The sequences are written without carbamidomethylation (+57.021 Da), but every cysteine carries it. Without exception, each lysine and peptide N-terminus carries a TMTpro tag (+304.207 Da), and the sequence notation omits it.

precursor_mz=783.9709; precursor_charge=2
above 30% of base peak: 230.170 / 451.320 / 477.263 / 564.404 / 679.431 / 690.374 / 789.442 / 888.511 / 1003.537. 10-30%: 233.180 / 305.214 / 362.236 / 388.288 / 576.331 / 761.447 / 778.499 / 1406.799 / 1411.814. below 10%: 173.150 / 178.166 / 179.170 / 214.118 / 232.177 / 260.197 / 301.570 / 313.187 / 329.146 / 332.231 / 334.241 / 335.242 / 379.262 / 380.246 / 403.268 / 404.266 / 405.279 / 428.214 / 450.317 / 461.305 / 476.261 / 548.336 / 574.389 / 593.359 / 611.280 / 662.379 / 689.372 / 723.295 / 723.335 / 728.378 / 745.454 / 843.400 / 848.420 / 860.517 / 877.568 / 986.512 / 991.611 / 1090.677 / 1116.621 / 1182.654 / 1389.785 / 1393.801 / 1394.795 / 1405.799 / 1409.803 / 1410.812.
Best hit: GDVNVVDLK
Reliability: confident, 99%
Modifications: only the fixed ones | Formula: C57[13C]14H121N13[15N]4O21 | Precursor mass error: -0.1 ppm | Matched intensity: 78% | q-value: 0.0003 | Neutral mass: 1565.927 Da
Annotation:
ion	m/z
VN internal	214.118
whole tag	305.214
VNV internal	313.187
DVN internal	329.146
a1	334.241
b1	362.236
DVNV internal	428.214
y1	451.320
b2	477.263
a3	548.336
y2	564.404
b3	576.331
a4	662.379
y3	679.431
b4	690.374
a5	761.447
y4	778.499
b5	789.442
a6	860.517
y5	877.568
b6	888.511
b7-NH3	986.512
y6	991.611
b7	1003.537
y7	1090.677
b8	1116.621

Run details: Sampled organism(s): Rattus norvegicus. Sample conditions: material: whole brain. Peptides were generated by digestion with trypsin. Mass spectrometer Orbitrap Fusion, fragmentation HCD.